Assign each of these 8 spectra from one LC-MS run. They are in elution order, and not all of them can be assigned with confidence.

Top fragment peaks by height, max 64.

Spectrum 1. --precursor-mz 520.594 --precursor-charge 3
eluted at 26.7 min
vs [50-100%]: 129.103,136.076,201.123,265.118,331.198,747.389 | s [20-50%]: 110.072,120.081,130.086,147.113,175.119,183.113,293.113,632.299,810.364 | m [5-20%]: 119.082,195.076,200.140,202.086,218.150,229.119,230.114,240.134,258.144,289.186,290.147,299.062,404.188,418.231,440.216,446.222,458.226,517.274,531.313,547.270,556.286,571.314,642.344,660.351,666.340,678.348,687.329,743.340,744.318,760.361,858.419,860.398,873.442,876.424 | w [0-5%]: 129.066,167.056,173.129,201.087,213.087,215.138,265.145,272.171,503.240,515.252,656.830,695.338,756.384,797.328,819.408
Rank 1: TQEKAQ[Deamidated]LQDLNDR, probability 85%
Bond coverage: 8 of 12
Peak labels: 175.119: y1, 290.147: y2, 404.188: y3, 517.274: y4, 632.299: y5, 760.361: y6, 873.442: y7, 230.114: b2, 687.329: b6, 656.830: y11-H2O(2+), 213.087: b2-NH3

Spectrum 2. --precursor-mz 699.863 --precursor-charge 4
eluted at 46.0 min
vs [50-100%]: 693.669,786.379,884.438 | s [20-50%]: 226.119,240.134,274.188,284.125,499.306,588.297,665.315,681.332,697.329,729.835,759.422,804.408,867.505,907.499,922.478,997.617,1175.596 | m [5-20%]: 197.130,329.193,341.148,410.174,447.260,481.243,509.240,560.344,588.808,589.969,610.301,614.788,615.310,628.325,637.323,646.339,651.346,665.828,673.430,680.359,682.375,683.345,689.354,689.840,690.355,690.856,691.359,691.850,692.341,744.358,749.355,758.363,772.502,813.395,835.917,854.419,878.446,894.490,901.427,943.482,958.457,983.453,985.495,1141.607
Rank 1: EKIEGC[Carbamidomethyl]HIC[Carbamidomethyl]TSVTPGEPQVLLGKDK at M+1, probability 90%
Bond coverage: 7 of 24
Peak labels: 447.260: y4, 560.344: y5, 673.430: y6, 772.502: y7, 997.617: y9, 499.306: y9(2+), 614.788: b10(2+), 758.363: b13(2+), 682.375: y13-H2O(2+), 240.134: b2-H2O, 749.355: b13-H2O(2+)

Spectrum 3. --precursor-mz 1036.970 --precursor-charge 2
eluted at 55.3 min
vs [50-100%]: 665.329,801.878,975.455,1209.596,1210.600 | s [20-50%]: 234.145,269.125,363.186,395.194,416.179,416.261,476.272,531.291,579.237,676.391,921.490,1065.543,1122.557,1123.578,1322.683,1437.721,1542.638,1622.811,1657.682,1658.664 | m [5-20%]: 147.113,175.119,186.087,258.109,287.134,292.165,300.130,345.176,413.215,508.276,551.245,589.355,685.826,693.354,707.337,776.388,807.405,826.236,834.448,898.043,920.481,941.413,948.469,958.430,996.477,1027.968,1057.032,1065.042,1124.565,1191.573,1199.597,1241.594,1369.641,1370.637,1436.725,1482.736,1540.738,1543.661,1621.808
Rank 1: C[Pyro-carbamidomethyl]LVDASDTSQGRGPDDLQR, probability 35%
Peak labels: 175.119: y1, 416.261: y3, 531.291: y4, 665.329: y12(2+), 801.878: y15(2+), 1542.638: b15, 1657.682: b16, 996.477: y9-NH3, 1210.600: y11-H2O, 1027.968: parent-H2O(2+)

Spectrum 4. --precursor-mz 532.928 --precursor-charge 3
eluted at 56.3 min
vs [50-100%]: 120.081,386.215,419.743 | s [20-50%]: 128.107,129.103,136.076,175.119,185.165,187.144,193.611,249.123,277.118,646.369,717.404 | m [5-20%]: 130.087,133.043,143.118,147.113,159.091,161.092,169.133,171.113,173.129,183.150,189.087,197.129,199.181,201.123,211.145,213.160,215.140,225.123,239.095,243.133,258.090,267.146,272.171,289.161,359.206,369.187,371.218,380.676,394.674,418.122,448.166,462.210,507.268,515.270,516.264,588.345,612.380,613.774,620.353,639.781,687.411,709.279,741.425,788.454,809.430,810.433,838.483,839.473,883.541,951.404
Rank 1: [Acetyl]-LSKPC[Carbamidomethyl]C[Carbamidomethyl]YIFPGGR, probability 80%
Peak labels: 175.119: y1, 289.161: y3, 386.215: y4, 193.611: y4(2+), 267.146: y5(2+), 646.369: y6, 809.430: y7, 613.774: y10(2+), 243.133: b2, 394.674: b6(2+), 951.404: b7, 369.187: y4-NH3, 225.123: b2-H2O, 128.107: a1, 215.140: a2, 258.090: internal PC[Carbamidomethyl], 418.122: internal PC[Carbamidomethyl]C[Carbamidomethyl], 120.081: imm. F, 133.043: imm. C(cam), 136.076: imm. Y

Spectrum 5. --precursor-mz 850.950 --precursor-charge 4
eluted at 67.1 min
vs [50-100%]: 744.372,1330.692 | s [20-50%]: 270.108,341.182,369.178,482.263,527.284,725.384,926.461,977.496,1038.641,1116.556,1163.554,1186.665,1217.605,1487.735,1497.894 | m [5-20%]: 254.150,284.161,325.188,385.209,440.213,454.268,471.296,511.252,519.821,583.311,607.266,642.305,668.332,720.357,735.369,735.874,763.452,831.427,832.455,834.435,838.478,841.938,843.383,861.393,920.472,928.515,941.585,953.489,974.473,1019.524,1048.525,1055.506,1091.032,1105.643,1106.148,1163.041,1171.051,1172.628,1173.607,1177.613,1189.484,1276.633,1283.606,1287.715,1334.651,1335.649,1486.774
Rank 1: KPEEDSSSNQSPAATKGPGPLGPGAPPPLLFLNK at M+2, probability 50%
Peak labels: 941.585: y8, 471.296: y8(2+), 1038.641: y9, 519.821: y9(2+), 1105.643: y23(2+), 1106.148: y23(2+) iso1

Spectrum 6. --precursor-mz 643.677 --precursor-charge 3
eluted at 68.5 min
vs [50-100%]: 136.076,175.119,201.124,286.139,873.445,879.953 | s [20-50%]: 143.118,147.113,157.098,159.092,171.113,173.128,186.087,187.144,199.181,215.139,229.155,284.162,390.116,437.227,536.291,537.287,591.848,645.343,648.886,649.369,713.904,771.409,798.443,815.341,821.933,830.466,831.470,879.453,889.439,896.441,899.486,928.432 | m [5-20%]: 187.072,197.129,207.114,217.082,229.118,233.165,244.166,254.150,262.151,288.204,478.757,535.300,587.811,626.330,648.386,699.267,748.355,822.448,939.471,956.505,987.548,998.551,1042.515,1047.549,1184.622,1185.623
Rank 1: AVDTDMIILPC[Carbamidomethyl]LSRPAR at M+1, probability 99%
Bond coverage: 9 of 16
Peak labels: 175.119: y1, 956.505: y8, 478.757: y8(2+), 535.300: y9(2+), 591.848: y10(2+), 648.386: y11(2+), 713.904: y12(2+), 771.409: y13(2+), 821.933: y14(2+), 879.453: y15(2+), 171.113: b2, 286.139: b3, 939.471: y8-NH3, 143.118: a2, 648.886: y11(2+) iso1, 879.953: y15(2+) iso1

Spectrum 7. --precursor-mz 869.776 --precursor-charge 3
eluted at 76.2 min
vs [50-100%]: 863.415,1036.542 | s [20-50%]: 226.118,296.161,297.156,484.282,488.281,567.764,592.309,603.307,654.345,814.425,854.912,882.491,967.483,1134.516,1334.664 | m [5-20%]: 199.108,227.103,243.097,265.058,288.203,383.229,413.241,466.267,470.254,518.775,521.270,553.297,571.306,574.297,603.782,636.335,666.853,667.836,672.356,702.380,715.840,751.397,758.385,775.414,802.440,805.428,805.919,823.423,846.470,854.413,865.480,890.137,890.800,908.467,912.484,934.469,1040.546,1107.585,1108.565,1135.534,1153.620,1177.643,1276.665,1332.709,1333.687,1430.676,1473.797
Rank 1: TPTLASTPIPPTPQAPS[Phospho]PAVDAEIR, probability 95%
Bond coverage: 12 of 24
Peak labels: 288.203: y2, 488.281: y4, 603.307: y5, 702.380: y6, 1134.516: y10, 567.764: y10(2+), 1430.676: y13, 715.840: y13(2+), 863.415: y16(2+), 199.108: b2, 413.241: b4, 484.282: b5, 571.306: b6, 672.356: b7, 882.491: b9, 1177.643: b12, 1473.797: b15, 470.254: y9-H3PO4(2+), 1036.542: y10-H3PO4, 518.775: y10-H3PO4(2+), 1107.585: y11-H3PO4, 1332.709: y13-H3PO4, 666.853: y13-H3PO4(2+), 814.425: y16-H3PO4(2+), 854.413: y16-H2O(2+), 854.912: y16-NH3(2+), 466.267: b5-H2O, 553.297: b6-H2O, 654.345: b7-H2O, 751.397: b8-H2O, 226.118: internal PQ, 265.058: internal PS[Phospho], 296.161: internal PPT, 297.156: internal PQA, 383.229: internal PTLA, 521.270: internal PPTPQ, 592.309: internal PPTPQA

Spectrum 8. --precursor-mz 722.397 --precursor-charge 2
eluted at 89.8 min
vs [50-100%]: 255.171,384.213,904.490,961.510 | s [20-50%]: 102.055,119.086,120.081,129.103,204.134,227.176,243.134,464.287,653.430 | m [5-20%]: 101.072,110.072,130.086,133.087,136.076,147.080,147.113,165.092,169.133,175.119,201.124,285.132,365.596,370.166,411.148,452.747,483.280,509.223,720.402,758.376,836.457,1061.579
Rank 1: [Formyl]-LIEVGPSGAQFLGK, probability 85%
Bond coverage: 8 of 13
Peak labels: 147.113: y1, 204.134: y2, 464.287: y4, 720.402: y7, 904.490: y9, 452.747: y9(2+), 961.510: y10, 255.171: b2, 384.213: b3, 483.280: b4, 129.103: y1-H2O, 130.086: y1-NH3, 227.176: a2, 243.134: internal IE, 101.072: imm. Q, 102.055: imm. E, 120.081: imm. F

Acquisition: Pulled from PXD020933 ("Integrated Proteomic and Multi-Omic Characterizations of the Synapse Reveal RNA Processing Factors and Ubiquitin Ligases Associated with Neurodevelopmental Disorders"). Species listed for the study: Homo sapiens and Mus musculus. PSD fractionation (sucrose/Triton/deoxycholate) or antibody immunoprecipitation from cortex lysate; SDS-PAGE, gel slices trypsin-digested, peptides extracted, stage-tip desalting; nanoLC (EASY-nLC1200) on Q Exactive Plus Orbitrap. Experimental condition: strain: hiPSC-derived induced neurons; material: induced neurons; time: 3 weeks; extract: postsynaptic density fraction. The digest was prepared with trypsin. Tandem mass spectra were obtained by HCD.